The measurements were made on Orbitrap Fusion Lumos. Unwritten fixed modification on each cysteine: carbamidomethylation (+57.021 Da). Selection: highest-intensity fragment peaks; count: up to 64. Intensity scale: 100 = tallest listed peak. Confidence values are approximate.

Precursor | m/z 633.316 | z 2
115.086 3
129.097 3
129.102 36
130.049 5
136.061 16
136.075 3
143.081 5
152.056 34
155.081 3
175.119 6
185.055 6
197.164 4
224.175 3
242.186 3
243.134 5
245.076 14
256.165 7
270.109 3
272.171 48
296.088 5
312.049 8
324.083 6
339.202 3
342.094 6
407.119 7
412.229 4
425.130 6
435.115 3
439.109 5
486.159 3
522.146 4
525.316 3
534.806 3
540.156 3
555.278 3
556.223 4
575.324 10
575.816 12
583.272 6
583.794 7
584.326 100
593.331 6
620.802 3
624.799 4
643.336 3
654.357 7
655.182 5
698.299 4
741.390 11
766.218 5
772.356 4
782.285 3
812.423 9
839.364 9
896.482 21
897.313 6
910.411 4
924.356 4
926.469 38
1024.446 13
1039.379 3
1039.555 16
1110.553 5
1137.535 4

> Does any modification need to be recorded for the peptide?
Yes; phosphorylation on S9.

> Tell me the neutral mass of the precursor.
Mass (neutral) 1264.617 Da, computed as (m/z − 1.00728) × 2.

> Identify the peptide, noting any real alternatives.
KINASELAS[+79.9663]PR
Match probability: 0.99
Runners-up: nothing close

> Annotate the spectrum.
- 175.119: y1
- 224.175: b2-H2O
- 242.186: b2
- 243.134: EL internal
- 272.171: y2
- 339.202: b3-NH3
- 412.229: y4-H3PO4
- 525.316: y5-H3PO4
- 584.326: precursor-H3PO4++
- 624.799: precursor-NH3++
- 643.336: b6
- 654.357: y6-H3PO4
- 741.390: y7-H3PO4
- 812.423: y8-H3PO4
- 839.364: y7
- 896.482: b9-H3PO4
- 926.469: y9-H3PO4
- 1024.446: y9
- 1039.555: y10-H3PO4
- 1137.535: y10

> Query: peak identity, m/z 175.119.
The peak at m/z 175.119 comes from y1, that is, the last residue (R), charge 1+.

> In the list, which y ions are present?
y1, y2, y7, y9 and y10.

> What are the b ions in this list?
b2 and b6.

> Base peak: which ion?
m/z: 584.326 | Ion: precursor-H3PO4++ | Description: the whole peptide after loss of phosphoric acid